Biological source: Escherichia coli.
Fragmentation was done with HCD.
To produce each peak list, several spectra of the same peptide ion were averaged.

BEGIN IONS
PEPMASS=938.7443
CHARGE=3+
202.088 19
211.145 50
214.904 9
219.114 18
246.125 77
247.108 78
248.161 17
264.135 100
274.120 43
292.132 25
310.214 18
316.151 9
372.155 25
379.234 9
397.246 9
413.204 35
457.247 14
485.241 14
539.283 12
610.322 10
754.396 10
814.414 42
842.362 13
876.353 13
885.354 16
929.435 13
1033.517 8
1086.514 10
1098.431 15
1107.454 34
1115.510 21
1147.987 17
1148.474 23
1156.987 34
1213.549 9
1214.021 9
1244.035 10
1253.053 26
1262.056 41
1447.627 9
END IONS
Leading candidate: QYPIVSIEDGLDESDWDGFAYQTK with a potassium ion in place of a proton (+37.956 Da) (unlocalised) [very likely, 90%]
Species: Escherichia coli
Peaks accounted for:
  248.161 y2
  539.283 y4
  610.322 y5
  814.414 y7
  929.435 y8
  1115.510 y9
  885.354 y15++
  1107.454 y19++
  1156.987 y20++
  1262.056 y22++
  292.132 b2
  876.353 y15-H2O++
  1147.987 y20-H2O++
  1148.474 y20-NH3++
  1253.053 y22-H2O++
  274.120 b2-H2O
  372.155 b3-NH3
  485.241 b4-NH3
  264.135 a2
  211.145 internal PI
  219.114 internal FA
  310.214 internal PIV
  397.246 internal PIVS